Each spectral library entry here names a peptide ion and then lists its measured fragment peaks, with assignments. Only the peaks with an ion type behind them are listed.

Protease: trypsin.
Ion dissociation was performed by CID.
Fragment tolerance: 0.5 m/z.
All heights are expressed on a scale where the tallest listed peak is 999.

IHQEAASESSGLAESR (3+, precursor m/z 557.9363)
262.1 202 "y2+"
391.1 524 "y3+"
392.0 156 "y3+ 13C"
462.1 999 "y4+"
463.0 246 "y4+ 13C"
477.2 284 "b9++"
502.7 271 "y10-H2O++"
511.8 613 "y10++ or b10-H2O++"
520.6 707 "b10++"
549.2 490 "b11++"
551.9 289 "p-H2O+++"
575.1 235 "y5+"
576.1 119 "y5+ 13C"
579.1 57 "b5+"
596.7 320 "b12-H2O++"
606.2 842 "b12++"
632.1 725 "y6+"
633.1 316 "y6+ 13C"
641.1 708 "b13++"
650.3 109 "b6+"
705.8 411 "b14++"
719.1 242 "y7+"
737.2 46 "b7+"
749.4 198 "b15++"
866.2 58 "b8+"
ID confidence: 0.99

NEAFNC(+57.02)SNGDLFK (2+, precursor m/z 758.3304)
244.1 448 "b2+"
294.1 201 "y2+"
297.1 188 "b3-H2O+"
315.0 519 "b3+"
462.1 397 "b4+"
576.1 250 "b5+"
636.7 279 "y11++"
693.0 226 "y6+"
780.2 396 "y7+"
781.2 145 "y7+ 13C"
940.0 267 "y8+"
1054.1 999 "y9+"
1201.2 617 "y10+"
ID confidence: 0.99

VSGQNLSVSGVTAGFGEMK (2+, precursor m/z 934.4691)
464.0 151 "y4+"
582.1 160 "b6-NH3+"
599.1 198 "b6+"
611.0 126 "y5+"
668.1 660 "y6+"
739.1 383 "y7+"
740.1 159 "y7+ 13C"
767.2 255 "b8-H2O+"
785.2 384 "b8+"
786.1 132 "b8+ 13C"
840.1 724 "y8+"
854.3 169 "b9-H2O+"
885.2 399 "y18++"
925.4 215 "p-H2O++"
996.2 374 "y10+"
1010.2 157 "b11-H2O+"
1028.2 177 "b11+"
1029.2 118 "b11+ 13C"
1083.2 999 "y11+"
1084.2 689 "y11+ 13C"
1182.3 336 "y12+"
1269.3 698 "y13+"
1270.2 556 "y13+ 13C"
ID confidence: 0.99